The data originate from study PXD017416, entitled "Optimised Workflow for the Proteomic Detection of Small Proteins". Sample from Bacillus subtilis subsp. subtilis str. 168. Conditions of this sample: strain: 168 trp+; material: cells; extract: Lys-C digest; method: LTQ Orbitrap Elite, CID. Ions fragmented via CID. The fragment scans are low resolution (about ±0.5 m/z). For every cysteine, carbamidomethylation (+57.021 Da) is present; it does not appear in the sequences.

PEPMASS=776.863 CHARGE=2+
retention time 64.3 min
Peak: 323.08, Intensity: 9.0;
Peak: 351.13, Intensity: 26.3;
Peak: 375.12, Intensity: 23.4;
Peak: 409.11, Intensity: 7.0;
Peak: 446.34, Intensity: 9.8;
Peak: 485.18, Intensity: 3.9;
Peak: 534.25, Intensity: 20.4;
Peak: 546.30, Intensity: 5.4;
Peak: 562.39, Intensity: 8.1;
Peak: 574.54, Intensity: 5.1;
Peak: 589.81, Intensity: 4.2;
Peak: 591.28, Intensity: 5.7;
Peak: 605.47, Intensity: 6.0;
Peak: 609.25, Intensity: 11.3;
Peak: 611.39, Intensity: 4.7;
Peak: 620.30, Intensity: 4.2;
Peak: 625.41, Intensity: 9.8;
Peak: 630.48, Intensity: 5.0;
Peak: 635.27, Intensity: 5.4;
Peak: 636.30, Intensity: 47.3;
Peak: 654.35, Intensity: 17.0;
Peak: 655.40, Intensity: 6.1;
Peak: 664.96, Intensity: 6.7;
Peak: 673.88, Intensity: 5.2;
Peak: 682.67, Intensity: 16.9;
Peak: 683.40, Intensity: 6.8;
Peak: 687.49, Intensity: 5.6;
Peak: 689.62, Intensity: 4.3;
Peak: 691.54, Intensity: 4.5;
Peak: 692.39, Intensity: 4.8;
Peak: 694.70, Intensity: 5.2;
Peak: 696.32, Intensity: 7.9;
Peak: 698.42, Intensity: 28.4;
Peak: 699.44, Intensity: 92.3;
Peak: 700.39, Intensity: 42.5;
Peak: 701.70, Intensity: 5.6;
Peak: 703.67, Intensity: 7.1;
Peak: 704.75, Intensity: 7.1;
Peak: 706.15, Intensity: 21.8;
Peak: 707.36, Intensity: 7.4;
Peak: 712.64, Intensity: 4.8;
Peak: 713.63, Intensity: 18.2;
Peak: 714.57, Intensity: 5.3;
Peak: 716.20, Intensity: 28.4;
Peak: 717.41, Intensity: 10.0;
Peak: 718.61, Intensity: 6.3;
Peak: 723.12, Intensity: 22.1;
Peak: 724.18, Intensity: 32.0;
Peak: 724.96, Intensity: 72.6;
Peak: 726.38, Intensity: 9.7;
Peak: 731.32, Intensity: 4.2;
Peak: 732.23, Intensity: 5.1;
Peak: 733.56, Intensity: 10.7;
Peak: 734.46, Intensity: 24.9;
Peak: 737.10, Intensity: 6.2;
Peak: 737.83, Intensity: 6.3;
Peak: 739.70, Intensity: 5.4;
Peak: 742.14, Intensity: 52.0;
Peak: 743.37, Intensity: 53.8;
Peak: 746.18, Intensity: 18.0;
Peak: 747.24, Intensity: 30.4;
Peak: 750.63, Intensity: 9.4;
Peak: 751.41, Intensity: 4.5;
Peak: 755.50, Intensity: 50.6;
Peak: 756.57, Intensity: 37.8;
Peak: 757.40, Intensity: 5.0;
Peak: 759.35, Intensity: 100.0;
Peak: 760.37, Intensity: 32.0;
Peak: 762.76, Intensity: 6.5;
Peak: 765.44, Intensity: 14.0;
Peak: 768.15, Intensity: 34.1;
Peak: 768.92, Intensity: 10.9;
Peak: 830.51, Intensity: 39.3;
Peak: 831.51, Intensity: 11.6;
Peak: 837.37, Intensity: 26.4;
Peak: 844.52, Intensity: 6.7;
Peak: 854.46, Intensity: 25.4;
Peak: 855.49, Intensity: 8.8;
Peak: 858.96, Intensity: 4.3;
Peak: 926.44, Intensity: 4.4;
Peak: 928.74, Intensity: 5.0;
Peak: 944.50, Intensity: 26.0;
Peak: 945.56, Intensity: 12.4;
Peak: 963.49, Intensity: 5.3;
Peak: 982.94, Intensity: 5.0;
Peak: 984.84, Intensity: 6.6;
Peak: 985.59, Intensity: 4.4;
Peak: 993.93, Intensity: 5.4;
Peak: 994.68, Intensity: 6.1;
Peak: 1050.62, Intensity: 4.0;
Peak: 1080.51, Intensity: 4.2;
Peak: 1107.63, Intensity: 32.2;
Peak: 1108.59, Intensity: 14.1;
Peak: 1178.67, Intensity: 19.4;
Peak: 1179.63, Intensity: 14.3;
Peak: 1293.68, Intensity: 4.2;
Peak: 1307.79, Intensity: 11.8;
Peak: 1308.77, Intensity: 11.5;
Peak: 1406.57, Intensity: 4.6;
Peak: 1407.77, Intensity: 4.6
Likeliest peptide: [Carbamyl]-MAEAYNMPVENIK
Confidence in the match: highly likely, 85%
Close rivals: n/a
PTMs: carbamylation on the N-terminus
Chemical formula: C66H105N17O22S2
Matched intensity: 32%
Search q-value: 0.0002
Protein's organism: Bacillus subtilis
Precursor neutral mass: 1551.711 Da
Order taken from the database: M1-A2, P8-N11
Ions assigned: 375.12 (b3), 446.34 (b4), 589.81 (y10²⁺), 591.28 (b5-H2O), 609.25 (b5), 654.35 (y11²⁺), 699.44 (y6), 700.39 (y6 M+1), 768.15 (precursor-H2O²⁺), 830.51 (y7), 831.51 (y7 M+1), 837.37 (b7-NH3), 854.46 (b7), 855.49 (b7 M+1), 926.44 (y8-H2O), 944.50 (y8), 945.56 (y8 M+1), 1107.63 (y9), 1108.59 (y9 M+1), 1178.67 (y10), 1179.63 (y10 M+1), 1293.68 (b11), 1307.79 (y11), 1308.77 (y11 M+1), 1406.57 (b12), 1407.77 (b12 M+1)